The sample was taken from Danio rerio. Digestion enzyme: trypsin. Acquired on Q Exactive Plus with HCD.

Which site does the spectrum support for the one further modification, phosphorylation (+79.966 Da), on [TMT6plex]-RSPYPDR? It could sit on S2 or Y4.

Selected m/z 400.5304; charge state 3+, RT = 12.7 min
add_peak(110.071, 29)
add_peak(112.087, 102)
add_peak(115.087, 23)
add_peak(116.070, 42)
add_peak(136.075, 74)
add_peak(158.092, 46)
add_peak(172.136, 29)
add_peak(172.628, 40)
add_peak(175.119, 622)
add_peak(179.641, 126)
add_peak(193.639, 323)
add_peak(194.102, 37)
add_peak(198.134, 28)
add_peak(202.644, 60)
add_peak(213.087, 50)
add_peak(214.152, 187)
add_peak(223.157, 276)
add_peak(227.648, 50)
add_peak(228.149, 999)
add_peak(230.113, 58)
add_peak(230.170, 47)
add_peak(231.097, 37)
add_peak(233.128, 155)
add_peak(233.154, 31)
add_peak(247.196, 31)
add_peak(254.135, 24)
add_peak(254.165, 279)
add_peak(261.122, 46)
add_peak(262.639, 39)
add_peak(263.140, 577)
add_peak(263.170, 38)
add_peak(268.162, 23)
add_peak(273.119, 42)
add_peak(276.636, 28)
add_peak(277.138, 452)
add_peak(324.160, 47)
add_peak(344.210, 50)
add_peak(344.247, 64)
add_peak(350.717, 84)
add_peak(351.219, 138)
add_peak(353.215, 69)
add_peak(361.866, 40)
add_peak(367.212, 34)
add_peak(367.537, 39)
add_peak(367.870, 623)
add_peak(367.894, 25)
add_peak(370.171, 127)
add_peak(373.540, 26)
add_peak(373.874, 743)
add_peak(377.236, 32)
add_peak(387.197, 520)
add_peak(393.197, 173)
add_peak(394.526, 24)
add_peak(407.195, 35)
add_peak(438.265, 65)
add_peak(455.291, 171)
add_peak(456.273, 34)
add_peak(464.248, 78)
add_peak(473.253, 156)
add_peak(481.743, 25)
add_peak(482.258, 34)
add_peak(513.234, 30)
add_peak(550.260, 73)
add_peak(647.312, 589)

Localized to S2: [TMT6plex]-RS[Phospho]PYPDR. The fragment evidence, b2²⁺ at 277.138, y4 at 550.260 and y5 at 647.312, agrees with S2 but not with Y4.

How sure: 98%
Ions assigned:
m/z 228.149: b2-H3PO4²⁺
m/z 367.870: prec-H3PO4³⁺
m/z 175.119: y1
m/z 647.312: y5
m/z 387.197: y3
m/z 277.138: b2²⁺
m/z 193.639: b1²⁺
m/z 455.291: b2-H3PO4
m/z 233.128: internal PY-CO
m/z 370.171: y3-NH3
m/z 112.087: R-NH3 immonium
m/z 464.248: b6-H3PO4²⁺
m/z 136.075: Y immonium
m/z 550.260: y4
m/z 213.087: internal PD
m/z 324.160: y5²⁺
m/z 230.170: tag ion
m/z 158.092: y1-NH3
m/z 261.122: internal PY
m/z 273.119: y2-NH3
m/z 194.102: y3²⁺
m/z 407.195: b4²⁺
m/z 513.234: b6²⁺
m/z 394.526: prec-H2O³⁺